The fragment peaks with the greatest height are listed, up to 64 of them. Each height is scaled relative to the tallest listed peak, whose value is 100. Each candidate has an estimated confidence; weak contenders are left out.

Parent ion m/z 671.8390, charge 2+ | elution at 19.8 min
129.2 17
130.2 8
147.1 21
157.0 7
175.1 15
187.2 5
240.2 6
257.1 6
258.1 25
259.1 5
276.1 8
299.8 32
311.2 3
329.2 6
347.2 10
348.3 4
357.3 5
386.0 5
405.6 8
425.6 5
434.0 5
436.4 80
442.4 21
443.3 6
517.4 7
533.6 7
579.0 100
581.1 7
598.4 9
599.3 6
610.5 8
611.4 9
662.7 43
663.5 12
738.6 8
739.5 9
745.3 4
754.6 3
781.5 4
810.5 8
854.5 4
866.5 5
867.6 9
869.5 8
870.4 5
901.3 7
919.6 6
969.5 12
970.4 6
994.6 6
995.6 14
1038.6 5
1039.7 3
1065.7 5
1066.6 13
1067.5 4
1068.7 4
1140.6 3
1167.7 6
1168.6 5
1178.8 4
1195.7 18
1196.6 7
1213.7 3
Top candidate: ADAVDTGDRPGLR
How sure: probable
Alternatives: QEAGAQQPTREK (unlikely)
The fragments do not clearly separate these candidates.
Mass error: -0.2 ppm
Matched intensity: 50%
Bonds covered: 6 of 12
Neutral mass: 1341.663 Da
Residues whose order the peaks leave open: A1-D2, V4-D5, T6-D8, P10-L12
Annotation, assuming the first:
ion	m/z
y1-H2O	157.0
y1	175.1
b2	187.2
b3-H2O	240.2
b3	258.1
a4	329.2
y8²⁺	436.4
y4	442.4
y4 13C	443.3
y11²⁺	579.0
y5	598.4
precursor-H2O²⁺	662.7
b8	745.3
y8-NH3	854.5
b9	901.3
y9-NH3	969.5
y9-NH3 13C	970.4
a12	1140.6

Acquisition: Sample species: Mus musculus. Conditions of this sample: strain: Swiss; material: brain synaptic membrane fraction; time: postnatal day 15. The sample was digested using trypsin. Spectra were acquired by HCD fragmentation; the instrument was Orbitrap Fusion. Fragment tolerance: 0.5 m/z.